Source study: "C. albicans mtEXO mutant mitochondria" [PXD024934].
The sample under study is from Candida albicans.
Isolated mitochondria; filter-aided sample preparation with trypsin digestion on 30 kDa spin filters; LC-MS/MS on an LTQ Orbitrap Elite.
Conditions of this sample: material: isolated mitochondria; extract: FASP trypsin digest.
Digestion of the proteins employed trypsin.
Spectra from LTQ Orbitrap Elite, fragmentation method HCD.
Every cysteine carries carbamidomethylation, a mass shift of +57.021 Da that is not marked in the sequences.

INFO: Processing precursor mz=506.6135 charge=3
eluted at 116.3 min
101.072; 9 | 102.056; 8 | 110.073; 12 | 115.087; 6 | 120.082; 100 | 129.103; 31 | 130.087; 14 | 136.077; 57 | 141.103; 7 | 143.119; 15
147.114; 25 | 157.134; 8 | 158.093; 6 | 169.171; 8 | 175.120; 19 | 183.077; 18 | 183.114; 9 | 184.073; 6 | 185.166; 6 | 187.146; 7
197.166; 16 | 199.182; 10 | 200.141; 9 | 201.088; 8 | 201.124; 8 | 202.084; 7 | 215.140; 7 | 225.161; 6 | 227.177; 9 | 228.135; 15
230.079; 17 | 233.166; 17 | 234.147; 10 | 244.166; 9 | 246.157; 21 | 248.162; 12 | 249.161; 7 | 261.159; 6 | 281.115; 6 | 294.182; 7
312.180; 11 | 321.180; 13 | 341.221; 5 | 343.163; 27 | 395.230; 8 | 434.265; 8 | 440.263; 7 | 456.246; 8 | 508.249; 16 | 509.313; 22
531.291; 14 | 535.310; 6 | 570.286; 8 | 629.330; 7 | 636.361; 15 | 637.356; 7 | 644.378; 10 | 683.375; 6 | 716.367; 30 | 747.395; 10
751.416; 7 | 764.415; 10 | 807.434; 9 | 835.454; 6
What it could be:
1) NDLLNIAQTTLSSK - secure
Molecular formula: C64H112N18O24 | Theoretical neutral mass: 1516.8097 Da | Bond coverage: 12 of 13 | Order taken from the database: N1-D2
Ions assigned:
101.072 → immonium Q
129.103 → y1-H2O
130.087 → y1-NH3
147.114 → y1
202.084 → a2
230.079 → b2
234.147 → y2
321.180 → y3
341.221 → internal LLN
343.163 → b3
434.265 → y4
456.246 → b4
535.310 → y5
570.286 → b5
636.361 → y6
683.375 → b6
747.395 → y7-NH3
764.415 → y7
835.454 → y8